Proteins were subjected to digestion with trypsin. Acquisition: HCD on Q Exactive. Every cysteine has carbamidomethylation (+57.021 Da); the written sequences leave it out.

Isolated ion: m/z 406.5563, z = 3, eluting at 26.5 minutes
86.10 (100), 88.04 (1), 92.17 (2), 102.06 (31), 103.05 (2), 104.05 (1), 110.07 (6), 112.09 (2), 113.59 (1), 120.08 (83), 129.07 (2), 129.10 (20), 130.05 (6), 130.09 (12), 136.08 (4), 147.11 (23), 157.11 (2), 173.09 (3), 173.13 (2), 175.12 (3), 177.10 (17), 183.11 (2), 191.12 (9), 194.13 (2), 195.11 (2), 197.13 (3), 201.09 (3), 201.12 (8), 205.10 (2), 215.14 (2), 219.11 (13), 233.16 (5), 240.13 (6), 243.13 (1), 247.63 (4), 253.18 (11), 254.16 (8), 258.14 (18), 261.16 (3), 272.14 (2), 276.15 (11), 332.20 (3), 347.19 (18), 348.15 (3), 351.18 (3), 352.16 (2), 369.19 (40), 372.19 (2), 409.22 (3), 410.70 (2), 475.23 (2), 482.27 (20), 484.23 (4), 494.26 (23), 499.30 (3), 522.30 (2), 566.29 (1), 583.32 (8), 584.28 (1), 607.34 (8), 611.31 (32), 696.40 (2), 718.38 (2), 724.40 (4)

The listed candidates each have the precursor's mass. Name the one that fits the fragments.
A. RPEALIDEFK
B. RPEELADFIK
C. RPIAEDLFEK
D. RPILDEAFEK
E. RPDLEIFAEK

E fits best. Ion types: b and y; matched: 2 for A, 2 for B, 3 for C, 6 for D and 11 for E.

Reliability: very strong, 99%
Peak assignments: 86.10 [Imm-L/I]; 120.08 [Imm-F]; 369.19 [b3]; 611.31 [b5]; 102.06 [Imm-E]; 494.26 [y4]; 147.11 [y1]; 482.27 [b4]; 129.10 [y1-H2O]; 347.19 [y3]; 258.14 [y2-H2O]; 219.11 [int(FA)]; 130.09 [y1-NH3]; 276.15 [y2]; 191.12 [int(FA-CO)]; 254.16 [b2]; 607.34 [y5]; 583.32 [a5]; 233.16 [int(IF-CO)]; 724.40 [b6]; 247.63 [y4^2]; 261.16 [int(IF)]; 201.09 [int(AE)]; 348.15 [int(FAE)]; 332.20 [int(IFA)]; 351.18 [b3-H2O]; 173.09 [int(AE-CO)]; 696.40 [a6]; 112.09 [Imm-R-NH3]; 718.38 [y6-H2O]; 215.14 [int(LE-CO)]; 352.16 [b3-NH3]; 88.04 [Imm-D]; 243.13 [int(LE)]